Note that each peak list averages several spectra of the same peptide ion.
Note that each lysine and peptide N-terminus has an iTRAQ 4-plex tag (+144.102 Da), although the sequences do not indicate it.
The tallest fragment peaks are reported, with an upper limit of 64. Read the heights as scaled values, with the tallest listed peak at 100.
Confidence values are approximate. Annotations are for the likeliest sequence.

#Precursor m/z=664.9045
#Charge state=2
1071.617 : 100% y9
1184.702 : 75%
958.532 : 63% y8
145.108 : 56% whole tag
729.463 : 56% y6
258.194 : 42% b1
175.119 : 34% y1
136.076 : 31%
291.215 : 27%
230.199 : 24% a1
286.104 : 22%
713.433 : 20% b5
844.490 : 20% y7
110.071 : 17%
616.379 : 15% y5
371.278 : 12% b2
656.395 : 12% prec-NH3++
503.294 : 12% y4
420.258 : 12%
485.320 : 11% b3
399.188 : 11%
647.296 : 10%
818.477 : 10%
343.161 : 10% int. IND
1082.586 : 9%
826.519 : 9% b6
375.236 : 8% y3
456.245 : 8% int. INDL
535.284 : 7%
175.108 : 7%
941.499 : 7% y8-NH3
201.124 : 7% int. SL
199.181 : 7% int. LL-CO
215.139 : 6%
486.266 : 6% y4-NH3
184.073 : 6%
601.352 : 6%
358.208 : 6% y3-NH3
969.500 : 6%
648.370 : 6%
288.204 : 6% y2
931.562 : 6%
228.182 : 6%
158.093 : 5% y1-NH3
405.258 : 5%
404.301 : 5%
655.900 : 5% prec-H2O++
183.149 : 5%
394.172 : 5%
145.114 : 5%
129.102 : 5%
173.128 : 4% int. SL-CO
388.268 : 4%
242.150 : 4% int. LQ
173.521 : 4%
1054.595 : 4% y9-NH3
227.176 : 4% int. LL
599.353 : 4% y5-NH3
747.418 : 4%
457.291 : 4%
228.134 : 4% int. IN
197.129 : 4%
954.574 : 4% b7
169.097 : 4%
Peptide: IINDLLQSLR
Assignment confidence: near certain
Modifications: only the fixed ones
Chemical formula: C56[13C]3H105N16[15N]O17
Theoretical neutral mass: 1327.7945 Da
Share of listed intensity explained: 64%
Bond coverage: 9 of 9
Order not shown by the fragments: none

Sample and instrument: Taxonomy: Plasmodium falciparum. Fragmentation used: HCD.